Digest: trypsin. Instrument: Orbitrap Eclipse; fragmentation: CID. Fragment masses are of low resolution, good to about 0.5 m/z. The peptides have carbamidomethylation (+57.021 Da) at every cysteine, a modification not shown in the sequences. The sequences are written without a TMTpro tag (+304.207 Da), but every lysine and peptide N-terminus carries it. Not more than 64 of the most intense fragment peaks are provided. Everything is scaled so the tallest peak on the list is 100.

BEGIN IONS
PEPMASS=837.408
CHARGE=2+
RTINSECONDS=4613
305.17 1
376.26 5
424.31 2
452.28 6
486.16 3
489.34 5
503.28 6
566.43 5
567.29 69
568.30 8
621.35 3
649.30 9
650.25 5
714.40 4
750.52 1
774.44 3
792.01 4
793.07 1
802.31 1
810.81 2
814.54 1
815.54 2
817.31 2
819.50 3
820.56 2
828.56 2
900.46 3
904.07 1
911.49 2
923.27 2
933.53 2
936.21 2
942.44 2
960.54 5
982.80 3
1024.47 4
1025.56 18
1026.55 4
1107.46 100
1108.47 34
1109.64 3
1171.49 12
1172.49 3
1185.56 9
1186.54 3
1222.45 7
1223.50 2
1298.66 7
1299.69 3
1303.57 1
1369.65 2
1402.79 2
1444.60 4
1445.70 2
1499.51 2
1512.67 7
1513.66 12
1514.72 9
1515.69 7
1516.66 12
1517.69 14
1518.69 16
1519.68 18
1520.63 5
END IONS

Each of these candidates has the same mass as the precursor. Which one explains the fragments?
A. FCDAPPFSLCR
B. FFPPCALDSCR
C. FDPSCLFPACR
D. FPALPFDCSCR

Answer: C
For the b and y ions, the match counts are 3 for A, 7 for B, 11 for C and 3 for D.

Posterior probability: 99%
Matched peaks: 1107.46: y9, 567.29: b2, 1108.47: y9 M+1, 1171.49: b7, 568.30: b2 M+1, 1222.45: y10, 452.28: b1, 503.28: y4, 1024.47: b6, 1172.49: b7 M+1, 486.16: y4-NH3, 828.56: prec-H2O(2+), 1223.50: y10 M+1